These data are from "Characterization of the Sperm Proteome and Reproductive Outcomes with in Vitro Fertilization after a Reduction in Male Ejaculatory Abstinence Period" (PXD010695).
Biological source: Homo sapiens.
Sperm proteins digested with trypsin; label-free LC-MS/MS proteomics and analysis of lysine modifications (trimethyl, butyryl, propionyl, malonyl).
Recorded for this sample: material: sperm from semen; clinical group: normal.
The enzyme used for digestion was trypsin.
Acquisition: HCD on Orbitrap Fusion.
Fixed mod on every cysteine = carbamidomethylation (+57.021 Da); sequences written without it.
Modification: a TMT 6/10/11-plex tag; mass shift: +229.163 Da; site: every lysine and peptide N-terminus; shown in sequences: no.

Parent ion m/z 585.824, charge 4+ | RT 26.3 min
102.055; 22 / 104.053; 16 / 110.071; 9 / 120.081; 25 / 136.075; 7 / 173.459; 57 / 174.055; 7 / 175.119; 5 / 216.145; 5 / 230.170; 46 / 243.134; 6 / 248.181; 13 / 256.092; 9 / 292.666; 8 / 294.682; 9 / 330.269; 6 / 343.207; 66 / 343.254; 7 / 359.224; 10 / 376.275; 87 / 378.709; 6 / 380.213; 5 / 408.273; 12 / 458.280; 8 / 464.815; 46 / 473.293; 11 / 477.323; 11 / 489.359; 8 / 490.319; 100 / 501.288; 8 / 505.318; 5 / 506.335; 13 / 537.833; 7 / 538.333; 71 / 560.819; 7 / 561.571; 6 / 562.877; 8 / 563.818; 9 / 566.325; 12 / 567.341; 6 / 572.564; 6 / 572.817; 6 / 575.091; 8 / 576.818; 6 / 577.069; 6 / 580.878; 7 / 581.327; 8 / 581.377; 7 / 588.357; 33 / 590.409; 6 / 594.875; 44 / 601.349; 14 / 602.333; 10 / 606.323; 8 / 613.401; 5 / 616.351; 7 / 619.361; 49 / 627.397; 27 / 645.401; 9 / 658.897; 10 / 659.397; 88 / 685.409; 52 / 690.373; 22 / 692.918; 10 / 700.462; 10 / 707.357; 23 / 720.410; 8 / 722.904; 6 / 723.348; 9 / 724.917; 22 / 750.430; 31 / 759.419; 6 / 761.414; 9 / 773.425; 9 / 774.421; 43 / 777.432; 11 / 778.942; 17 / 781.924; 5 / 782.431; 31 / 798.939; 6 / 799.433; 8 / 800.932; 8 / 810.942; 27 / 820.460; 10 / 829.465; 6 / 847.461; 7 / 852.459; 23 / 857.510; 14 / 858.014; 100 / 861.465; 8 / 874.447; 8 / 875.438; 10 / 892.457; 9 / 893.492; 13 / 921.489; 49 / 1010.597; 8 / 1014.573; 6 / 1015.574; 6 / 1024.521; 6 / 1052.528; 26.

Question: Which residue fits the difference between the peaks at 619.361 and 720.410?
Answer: The observed gap, 101.049, agrees with the residue mass of threonine (T), 101.048.

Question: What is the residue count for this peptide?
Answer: Residues: 14.

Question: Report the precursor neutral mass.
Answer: Using (m/z − 1.00728) × 4, the mass is 2339.267 Da.

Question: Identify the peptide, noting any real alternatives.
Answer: IDKLM[Oxidation]IEMDGTENK
Conf.: almost certain
Lower-ranked matches: none

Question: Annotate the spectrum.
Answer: 376.275 [y1 +K]; 490.319 [y2 +N]; 619.361 [y3 +E]; 720.410 [y4 +T]; 777.432 [y5 +G]; 892.457 [y6 +D]; 343.254 [b1 +I]; 458.280 [b2 +D]; 408.273 [b3++ +K]; 464.815 [b4++ +L]; 538.333 [b5++ +M[Oxidation]]; 594.875 [b6++ +I]; 659.397 [b7++ +E]; 724.917 [b8++ +M]; 782.431 [b9++ +D]; 810.942 [b10++ +G]; 861.465 [b11++ +T]; 473.293 [y2-NH3]; 601.349 [y3-H2O]; 602.333 [y3-NH3]; 759.419 [y5-H2O]; 380.213 [y5-H2O++]; 874.447 [y6-H2O]; 875.438 [y6-NH3]; 773.425 [b9-H2O++]; 852.459 [b11-H2O++]; 581.327 [prec-H2O++++]; 243.134 [internal IE]; 102.055 [immonium E]; 104.053 [immonium M]; 230.170 [cleaved tag]